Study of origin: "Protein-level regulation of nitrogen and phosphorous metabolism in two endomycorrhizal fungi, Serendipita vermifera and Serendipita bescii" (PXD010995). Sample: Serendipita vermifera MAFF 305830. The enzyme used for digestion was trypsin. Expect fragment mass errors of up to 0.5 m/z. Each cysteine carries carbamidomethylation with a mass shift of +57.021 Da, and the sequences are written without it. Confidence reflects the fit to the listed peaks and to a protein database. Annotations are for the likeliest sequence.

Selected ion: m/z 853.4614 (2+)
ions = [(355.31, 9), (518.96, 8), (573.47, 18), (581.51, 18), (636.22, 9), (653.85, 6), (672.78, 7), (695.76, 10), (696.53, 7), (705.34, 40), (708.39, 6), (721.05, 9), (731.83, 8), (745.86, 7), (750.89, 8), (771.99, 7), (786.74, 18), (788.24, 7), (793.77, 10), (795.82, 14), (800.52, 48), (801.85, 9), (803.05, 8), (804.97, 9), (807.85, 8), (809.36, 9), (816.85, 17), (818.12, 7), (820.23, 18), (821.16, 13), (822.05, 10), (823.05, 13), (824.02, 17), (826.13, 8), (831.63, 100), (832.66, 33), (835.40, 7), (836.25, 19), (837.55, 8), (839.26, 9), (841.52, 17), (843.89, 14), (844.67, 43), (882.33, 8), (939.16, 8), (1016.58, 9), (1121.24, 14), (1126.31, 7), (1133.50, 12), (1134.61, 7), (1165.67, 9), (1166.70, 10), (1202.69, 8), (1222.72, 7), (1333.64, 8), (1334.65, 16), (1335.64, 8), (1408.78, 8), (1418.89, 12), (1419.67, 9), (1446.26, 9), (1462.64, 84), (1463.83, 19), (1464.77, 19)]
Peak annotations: {"y3-H2O": 355.31, "y5": 573.47, "b6": 581.51, "y13++": 705.34, "parent-H2O++": 844.67, "b11": 1133.50, "b11 M+1": 1134.61, "b12-H2O": 1202.69, "y11-H2O": 1222.72, "b13": 1333.64, "y13": 1408.78, "b14": 1462.64, "b14 M+1": 1463.83}
Likeliest peptide: TPVPADRAPVESLEPK
Reliability: 90%
Formula: C75H124N20O25; Calculated mass: 1704.9046 Da; Error: +2.1 ppm